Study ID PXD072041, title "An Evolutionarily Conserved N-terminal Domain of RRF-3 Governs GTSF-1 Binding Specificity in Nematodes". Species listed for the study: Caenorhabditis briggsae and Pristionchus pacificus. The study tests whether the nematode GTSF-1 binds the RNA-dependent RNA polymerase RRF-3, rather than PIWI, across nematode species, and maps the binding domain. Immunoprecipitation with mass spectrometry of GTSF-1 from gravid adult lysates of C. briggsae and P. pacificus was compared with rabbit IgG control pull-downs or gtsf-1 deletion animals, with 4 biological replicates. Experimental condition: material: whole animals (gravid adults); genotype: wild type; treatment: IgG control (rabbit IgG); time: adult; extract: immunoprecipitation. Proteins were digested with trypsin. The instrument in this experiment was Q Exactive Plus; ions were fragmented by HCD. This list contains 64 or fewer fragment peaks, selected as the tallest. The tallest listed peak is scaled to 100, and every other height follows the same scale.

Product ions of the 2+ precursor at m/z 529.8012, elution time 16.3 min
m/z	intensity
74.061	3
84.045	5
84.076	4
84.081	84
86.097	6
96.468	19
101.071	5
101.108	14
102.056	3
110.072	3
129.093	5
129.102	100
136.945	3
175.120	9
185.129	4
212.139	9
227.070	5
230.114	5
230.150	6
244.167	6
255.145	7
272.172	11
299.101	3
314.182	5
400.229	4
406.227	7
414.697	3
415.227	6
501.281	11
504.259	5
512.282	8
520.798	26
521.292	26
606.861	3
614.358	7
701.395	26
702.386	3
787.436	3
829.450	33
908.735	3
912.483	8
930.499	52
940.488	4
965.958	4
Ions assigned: y1 175.12, y2 272.17, y3 400.23, y4 501.28, y5 614.36, y6 701.40, y7 829.45, y7++ 415.23, y8 930.50, b2 230.15, b7 787.44, y2-NH3 255.15, y7-H2O++ 406.23, y8-H2O 912.48, b2-H2O 212.14, a1 101.11, precursor-H2O++ 520.80, precursor-NH3++ 521.29, TQ internal 230.11, immonium T 74.06, immonium Q-NH3 84.05, immonium K-NH3 84.08, immonium L/I 86.10, immonium Q 101.07
Sequence: KTQSLTQPR (confidence 0.99)
Modified residues: none | Chemical formula: C44H79N15O15 | Monoisotopic mass: 1057.5880 Da | Mass error: -0.2 ppm | Cleavages seen: 8 of 8 | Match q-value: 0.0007